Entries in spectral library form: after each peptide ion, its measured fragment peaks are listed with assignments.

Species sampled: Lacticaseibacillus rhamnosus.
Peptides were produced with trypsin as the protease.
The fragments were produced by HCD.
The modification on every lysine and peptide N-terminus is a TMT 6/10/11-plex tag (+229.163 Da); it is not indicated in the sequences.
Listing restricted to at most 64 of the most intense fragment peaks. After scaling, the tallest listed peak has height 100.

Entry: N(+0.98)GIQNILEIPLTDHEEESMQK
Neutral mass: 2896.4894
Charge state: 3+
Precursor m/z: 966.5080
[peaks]
110.07 (21) "imm H"
122.83 (18)
122.84 (15)
122.85 (20)
150.64 (13)
151.65 (22)
190.38 (13)
191.91 (18)
191.93 (20)
191.95 (17)
228.89 (51)
230.17 (34) "tag ion"
250.66 (18)
250.69 (34)
345.20 (63) "b1+"
376.28 (40) "y1+"
379.21 (29)
421.75 (15)
422.25 (15)
431.16 (14)
435.75 (56)
487.30 (22) "a3+"
487.34 (22)
487.38 (16)
491.35 (42)
492.29 (17)
504.33 (25) "y2+"
623.80 (39) "y8++"
643.36 (16) "b4+"
722.41 (29) "y4+"
731.84 (16) "y10++"
732.84 (22)
757.40 (59) "b5+"
761.50 (30)
767.61 (14)
767.76 (51)
836.91 (79) "y12++"
851.45 (20) "y5+"
870.49 (49) "b6+"
886.52 (14)
893.95 (13)
895.03 (28)
901.03 (27)
922.53 (34)
960.01 (20)
961.17 (30)
980.49 (28) "y6+"
983.57 (23) "b7+"
1049.56 (14)
1109.54 (32) "y7+"
1112.62 (100) "b8+"
1225.71 (61) "b9+"
1246.60 (26) "y8+"
1276.67 (13)
1325.43 (21)
1353.81 (18)
1362.62 (13)
1371.19 (21)
1419.16 (13)
1441.05 (16)
1463.68 (13)
1672.80 (57) "y12+"
2032.11 (13)
2612.35 (16)
Match confidence: 0.99

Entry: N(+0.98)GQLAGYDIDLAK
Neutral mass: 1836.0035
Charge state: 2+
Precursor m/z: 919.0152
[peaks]
122.81 (5)
122.82 (6)
151.62 (5)
176.16 (7)
190.35 (5)
191.89 (10)
191.90 (5)
228.88 (9)
228.90 (8)
230.17 (60) "tag ion"
248.18 (20)
250.63 (7)
250.65 (7)
273.21 (6)
345.20 (100) "b1+"
376.28 (34) "y1+"
377.24 (6)
447.31 (21) "y2+"
448.27 (8)
487.28 (6)
487.32 (7)
491.26 (9)
491.30 (5)
530.28 (12) "b3+"
547.34 (6)
548.35 (6)
560.40 (35) "y3+"
615.36 (9) "a4+"
634.37 (7)
643.36 (16) "b4+"
675.42 (11) "y4+"
686.40 (8) "a5+"
714.40 (16) "b5+"
761.37 (5)
761.46 (9)
762.43 (6)
763.43 (8)
767.56 (17)
767.64 (5)
771.42 (8) "b6+"
788.51 (19) "y5+"
903.53 (8) "y6+"
910.00 (7) "precursor-H2O++"
910.51 (17) "precursor-NH3++"
911.00 (7)
934.48 (6) "b7+"
1049.51 (20) "b8+"
1073.68 (7)
1074.67 (13)
1123.62 (19) "y8+"
1194.65 (13) "y9+"
1277.62 (18) "b10+"
1290.75 (6)
1325.47 (9)
1353.63 (5)
1390.70 (6) "b11+"
1462.74 (6)
1492.82 (30) "y12+"
1493.82 (34) "y12+ isotope"
1608.83 (8)
1662.86 (6)
1678.92 (7)
1679.88 (33)
1680.89 (40)
Match confidence: 0.99